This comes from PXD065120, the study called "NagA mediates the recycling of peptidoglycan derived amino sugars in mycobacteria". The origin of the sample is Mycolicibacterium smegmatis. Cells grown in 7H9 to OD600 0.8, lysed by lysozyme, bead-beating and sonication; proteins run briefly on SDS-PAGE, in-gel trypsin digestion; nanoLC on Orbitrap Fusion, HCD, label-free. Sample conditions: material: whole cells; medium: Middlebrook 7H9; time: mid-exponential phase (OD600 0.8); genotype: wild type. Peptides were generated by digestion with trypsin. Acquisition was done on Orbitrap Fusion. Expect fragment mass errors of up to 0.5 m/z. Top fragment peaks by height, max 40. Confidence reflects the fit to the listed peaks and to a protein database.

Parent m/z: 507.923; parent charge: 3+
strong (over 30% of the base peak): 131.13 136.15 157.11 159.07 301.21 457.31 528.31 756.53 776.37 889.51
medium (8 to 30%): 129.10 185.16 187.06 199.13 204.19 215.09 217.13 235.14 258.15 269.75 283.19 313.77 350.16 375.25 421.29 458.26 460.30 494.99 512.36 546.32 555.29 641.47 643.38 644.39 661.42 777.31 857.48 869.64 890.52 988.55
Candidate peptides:
#1 LAGEYVLDDENRK [firm]
Modifications: none
Formula: C65H104N18O24
Bonds covered: 6 of 12
Protein: Cobaltochelatase, CobN subunit (cobN, A0QZ17)
Protein's organism: Mycolicibacterium smegmatis
Order not shown by the fragments: L1-A2, G3-Y5, E10-K13
Fragment matches:
* 546.32 = y4
* 661.42 = y5
* 776.37 = y6
* 889.51 = y7
* 988.55 = y8
* 494.99 = y8²⁺
* 185.16 = b2
* 129.10 = y1-H2O
* 528.31 = y4-H2O
* 643.38 = y5-H2O
* 157.11 = a2
* 136.15 = immonium Y
* 644.39 = y5-H2O isotope
* 777.31 = y6 isotope
* 890.52 = y7 isotope